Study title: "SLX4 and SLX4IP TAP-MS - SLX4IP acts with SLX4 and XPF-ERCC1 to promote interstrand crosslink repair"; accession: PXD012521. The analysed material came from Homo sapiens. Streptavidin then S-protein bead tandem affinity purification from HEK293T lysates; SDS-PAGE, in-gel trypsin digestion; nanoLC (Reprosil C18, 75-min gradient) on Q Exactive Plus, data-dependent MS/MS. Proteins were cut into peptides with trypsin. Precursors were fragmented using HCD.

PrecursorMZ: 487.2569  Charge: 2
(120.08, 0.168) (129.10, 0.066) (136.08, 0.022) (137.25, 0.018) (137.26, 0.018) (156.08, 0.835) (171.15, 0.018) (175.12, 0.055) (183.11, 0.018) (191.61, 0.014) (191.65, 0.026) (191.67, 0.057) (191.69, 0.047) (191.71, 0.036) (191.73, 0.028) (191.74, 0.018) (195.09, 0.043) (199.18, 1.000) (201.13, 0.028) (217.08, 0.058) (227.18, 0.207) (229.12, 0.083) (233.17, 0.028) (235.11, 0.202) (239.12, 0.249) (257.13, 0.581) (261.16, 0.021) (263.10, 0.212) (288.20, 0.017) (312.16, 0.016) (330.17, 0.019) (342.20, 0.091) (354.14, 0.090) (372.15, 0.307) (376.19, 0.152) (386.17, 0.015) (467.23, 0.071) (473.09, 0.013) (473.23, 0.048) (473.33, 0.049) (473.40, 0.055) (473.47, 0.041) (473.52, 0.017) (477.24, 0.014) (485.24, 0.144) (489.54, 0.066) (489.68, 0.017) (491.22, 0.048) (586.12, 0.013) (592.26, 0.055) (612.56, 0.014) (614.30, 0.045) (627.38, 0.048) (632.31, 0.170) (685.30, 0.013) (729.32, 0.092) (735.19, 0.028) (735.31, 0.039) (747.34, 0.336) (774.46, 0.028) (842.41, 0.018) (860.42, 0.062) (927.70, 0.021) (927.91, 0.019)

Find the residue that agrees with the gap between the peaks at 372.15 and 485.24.
The peaks are 113.09 apart, matching leucine or isoleucine (L/I) with residue mass 113.08.

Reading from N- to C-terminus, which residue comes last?
It is histidine (H).

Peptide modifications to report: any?
Nope.

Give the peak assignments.
mz,ion
156.08,y1 +H
257.13,y2 +T
372.15,y3 +D
485.24,y4 +L
632.31,y5 +F
747.34,y6 +D
860.42,y7 +L
227.18,b2 +LL
342.20,b3 +D
239.12,y2-H2O
354.14,y3-H2O
467.23,y4-H2O
614.30,y5-H2O
729.32,y6-H2O
842.41,y7-H2O
199.18,a2
201.13,LD-CO internal
217.08,DT internal
229.12,LD internal
233.17,FL-CO internal
235.11,DF-CO internal
261.16,FL internal
263.10,DF internal
312.16,LDT-H2O internal
330.17,LDT internal
376.19,LDF internal
477.24,FLDT internal
491.22,DFLD internal
120.08,immonium F

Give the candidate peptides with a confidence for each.
LLDFLDTH
ID confidence: 99%

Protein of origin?
Structure-specific endonuclease subunit SLX4 (SLX4, Q8IY92), residues 1797 to 1804.

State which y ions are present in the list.
y1, y2, y3, y4, y5, y6 and y7.